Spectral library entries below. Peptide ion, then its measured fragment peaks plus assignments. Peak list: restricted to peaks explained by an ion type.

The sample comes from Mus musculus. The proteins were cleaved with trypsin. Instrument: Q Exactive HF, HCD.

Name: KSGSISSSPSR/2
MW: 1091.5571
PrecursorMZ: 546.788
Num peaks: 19
158.093 87 y1-NH3+
175.119 287 y1+
198.124 50 b2-H2O+
199.108 57 b2-NH3+
216.134 69 b2+
245.126 36 y2-NH3+
342.178 205 b4-H2O+
359.204 86 y3+
429.210 47 y4-NH3+
446.237 88 y4+
533.270 163 y5+
602.287 36 y6-H2O+
620.301 498 y6+
733.385 154 y7+
820.416 113 y8+
859.430 59 y9-H2O+
877.438 572 y9+
946.459 200 y10-H2O+
964.471 999 y10+
ID confidence: very high, 99%

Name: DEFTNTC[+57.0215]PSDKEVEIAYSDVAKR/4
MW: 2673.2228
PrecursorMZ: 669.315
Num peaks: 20
120.081 999 immonium F
133.043 81 immonium C(cam)
136.076 444 immonium Y
175.119 405 y1+
216.098 199 int. TN
217.082 810 a2+
221.129 165 int. FT-CO
245.077 691 b2+
249.124 84 int. FT
374.251 144 y3+
428.215 147 int. PSDK
473.320 415 y4+
588.348 198 y5+
656.327 83 y17+++
675.379 679 y6+
838.443 797 y7+
909.480 723 y8+
1022.564 331 y9+
1151.607 219 y10+
1250.679 139 y11+
ID confidence: very high, 99%

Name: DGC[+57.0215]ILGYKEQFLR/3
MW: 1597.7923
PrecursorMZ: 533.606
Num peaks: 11
120.081 684 immonium F
133.043 655 immonium C(cam)
136.076 999 immonium Y
175.119 676 y1+
333.087 495 b3+
410.737 185 y6++
435.272 198 y3+
563.330 489 y4+
692.367 845 y5+
820.467 398 y6+
1040.551 395 y8+
ID confidence: very high, 99%

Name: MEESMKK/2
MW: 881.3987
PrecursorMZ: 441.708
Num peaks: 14
129.103 999 y1-H2O+
130.087 141 y1-NH3+
147.113 151 y1+
233.096 221 a2+
261.091 102 b2+
275.208 150 y2+
328.114 77 int. EES-H2O
346.125 51 int. EES
406.248 79 y3+
493.281 136 y4+
604.313 52 y5-H2O+
622.324 128 y5+
733.355 60 y6-H2O+
751.367 161 y6+
ID confidence: very high, 99%